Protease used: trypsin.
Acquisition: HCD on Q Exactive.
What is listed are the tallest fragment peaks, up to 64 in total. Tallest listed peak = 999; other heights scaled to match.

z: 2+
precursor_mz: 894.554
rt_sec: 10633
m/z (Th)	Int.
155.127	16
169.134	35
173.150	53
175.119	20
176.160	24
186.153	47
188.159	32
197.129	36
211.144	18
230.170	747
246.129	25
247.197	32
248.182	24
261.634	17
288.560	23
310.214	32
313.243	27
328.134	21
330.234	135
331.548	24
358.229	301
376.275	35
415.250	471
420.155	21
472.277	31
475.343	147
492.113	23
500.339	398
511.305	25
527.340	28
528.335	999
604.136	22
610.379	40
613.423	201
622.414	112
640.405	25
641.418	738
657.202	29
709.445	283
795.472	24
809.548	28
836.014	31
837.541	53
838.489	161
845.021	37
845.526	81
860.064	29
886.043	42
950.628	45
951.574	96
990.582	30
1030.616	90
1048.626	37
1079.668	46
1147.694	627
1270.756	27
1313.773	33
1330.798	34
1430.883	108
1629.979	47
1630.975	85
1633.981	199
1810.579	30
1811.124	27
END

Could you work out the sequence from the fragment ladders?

Taking the precursor at m/z 894.554 with its charge of 2+, we get a neutral mass of 1787.093 Da.

y series, reading in from the C-terminus, initial value water plus a proton (19.018):
y2 475.343: +456.325 = a gap (could be K(+229.16) + V, in either order)
y3 622.414: +147.071 = F
y4 709.445: +87.031 = S
y5 838.489: +129.044 = E
y6 951.574: +113.085 = L/I
y8 1147.694: +196.120 = a gap (could be P + V, in either order)
y(n) 1430.883: +283.189 = unidentified residues
Gap from the last y ion to MH+: 357.22 = Q with the terminal +229.16

b series, N-terminal end first, starting from the mass of a proton (1.007):
b1 358.229: +357.222 = Q with the terminal +229.16
b2 415.250: +57.021 = G
b3 528.335: +113.085 = L/I
b4 641.418: +113.083 = L/I
b6 837.541: +196.123 = a gap (could be P + V, in either order)
b7 950.628: +113.087 = L/I
b8 1079.668: +129.040 = E
b10 1313.773: +234.105 = a gap (could be A + Y, or F + S, or H + P, in either order)
Step from the last b ion to MH+ less water: 456.32 = a gap (could be K(+229.16) + V, in either order)

Partial sequence: [TMT6plex]-QGLL<196.123>LESF<456.325>. Any L could be I.

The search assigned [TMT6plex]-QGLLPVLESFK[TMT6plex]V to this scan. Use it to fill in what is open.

PV weighs 196.121, for the gap of 196.123.
K[TMT6plex]V weighs 456.326, for the gap of 456.325.
Total: 1787.096 Da calculated, 1787.093 Da from the precursor.

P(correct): 0.99
Peak identities:
y2+ +K[TMT6plex]V: 475.34
y3+ +F: 622.41
y4+ +S: 709.45
y5+ +E: 838.49
y6+ +L: 951.57
y8+ +PV: 1147.69
y11+ +GLL: 1430.88
b1+ +[TMT6plex]-Q: 358.23
b2+ +G: 415.25
b3+ +L: 528.34
b4+ +L: 641.42
b6+ +PV: 837.54
b7+ +L: 950.63
b8+ +E: 1079.67
b10+ +SF: 1313.77
b11++ +K[TMT6plex]: 836.01
b3-NH3+: 511.31
a1+: 330.23
a3+: 500.34
a4+: 613.42
a6+: 809.55
parent-NH3++: 886.04
internal PV-CO: 169.13
internal PV: 197.13
internal LP: 211.14
internal LPV: 310.21
intact tag: 230.17